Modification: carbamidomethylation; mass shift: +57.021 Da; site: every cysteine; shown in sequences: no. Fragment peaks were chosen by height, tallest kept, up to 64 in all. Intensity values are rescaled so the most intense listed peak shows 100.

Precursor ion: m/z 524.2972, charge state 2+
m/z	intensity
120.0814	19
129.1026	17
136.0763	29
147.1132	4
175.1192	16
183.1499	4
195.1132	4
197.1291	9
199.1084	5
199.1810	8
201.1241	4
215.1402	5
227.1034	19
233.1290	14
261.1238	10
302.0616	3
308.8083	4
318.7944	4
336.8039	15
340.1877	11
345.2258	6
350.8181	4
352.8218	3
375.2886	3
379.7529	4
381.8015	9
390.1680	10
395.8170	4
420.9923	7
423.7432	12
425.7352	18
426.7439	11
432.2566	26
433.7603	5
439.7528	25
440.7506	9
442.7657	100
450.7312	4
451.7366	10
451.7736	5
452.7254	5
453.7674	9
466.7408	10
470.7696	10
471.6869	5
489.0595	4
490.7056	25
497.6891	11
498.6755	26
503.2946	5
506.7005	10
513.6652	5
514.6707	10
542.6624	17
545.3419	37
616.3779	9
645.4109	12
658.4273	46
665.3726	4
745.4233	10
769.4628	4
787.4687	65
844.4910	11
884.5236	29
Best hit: YPELLSGIR
Confidence: secure, 99%
Also possible: none
PTMs: none
Calculated mass: 1046.5760 Da
Mass error: +3.6 ppm
Intensity explained: 51%
Cleavages seen: 7 of 8
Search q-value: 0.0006
Observed mass: 1046.580 Da
Order not fixed by the main ion series: G7-I8
Interpreted peaks: 136.0763: immonium Y, 175.1192: y1, 199.1084: internal PE-CO, 201.1241: internal LS, 227.1034: internal PE, 233.1290: a2, 261.1238: b2, 340.1877: internal PEL, 345.2258: y3, 390.1680: b3, 432.2566: y4, 433.7603: y8-H2O++, 442.7657: y8++, 545.3419: y5, 658.4273: y6, 769.4628: y7-H2O, 787.4687: y7, 884.5236: y8

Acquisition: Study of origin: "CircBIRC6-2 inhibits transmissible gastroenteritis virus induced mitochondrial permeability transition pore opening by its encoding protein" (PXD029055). The sample comes from Sus scrofa domesticus. Porcine IPEC-J2 cells overexpressing Flag-tagged BIRC6-236aa were infected with the virus. Lysates were immunoprecipitated with anti-Flag or control IgG in two replicates to identify interacting proteins, and one run analysed BIRC6-236aa peptides. Sample conditions: strain: IPEC-J2; material: cells; genotype: overexpression of Flag-BIRC6-236aa; treatment: TGEV infection; dose: 1 MOI; time: 12 h after infection; extract: anti-Flag immunoprecipitate. Digestion: trypsin. Mass spectrometer: Orbitrap Fusion Lumos. Fragmentation method: HCD.